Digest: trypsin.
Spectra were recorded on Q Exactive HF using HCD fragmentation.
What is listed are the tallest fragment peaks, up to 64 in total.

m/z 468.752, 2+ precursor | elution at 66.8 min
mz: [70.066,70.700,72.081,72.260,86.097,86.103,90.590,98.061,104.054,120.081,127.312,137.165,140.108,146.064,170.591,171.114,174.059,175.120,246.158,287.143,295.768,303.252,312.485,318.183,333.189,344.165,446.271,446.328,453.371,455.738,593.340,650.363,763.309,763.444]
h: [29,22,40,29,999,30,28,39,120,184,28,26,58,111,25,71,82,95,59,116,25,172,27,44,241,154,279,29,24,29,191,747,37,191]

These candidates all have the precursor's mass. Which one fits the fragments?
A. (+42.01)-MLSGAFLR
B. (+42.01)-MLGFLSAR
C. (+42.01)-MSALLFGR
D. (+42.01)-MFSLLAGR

B, that is, (+42.01)-MLGFLSAR. Ion matches (b and y): 5 for A, 10 for B, 3 for C and 3 for D.

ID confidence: 99%
Assigned peaks:
mz,ion
175.120,y1
246.158,y2
333.189,y3
446.271,y4
593.340,y5
650.363,y6
763.444,y7
174.059,b1
287.143,b2
344.165,b3
146.064,a1
171.114,LG internal
318.183,LGF internal
86.097,imm L/I
104.054,imm M
120.081,imm F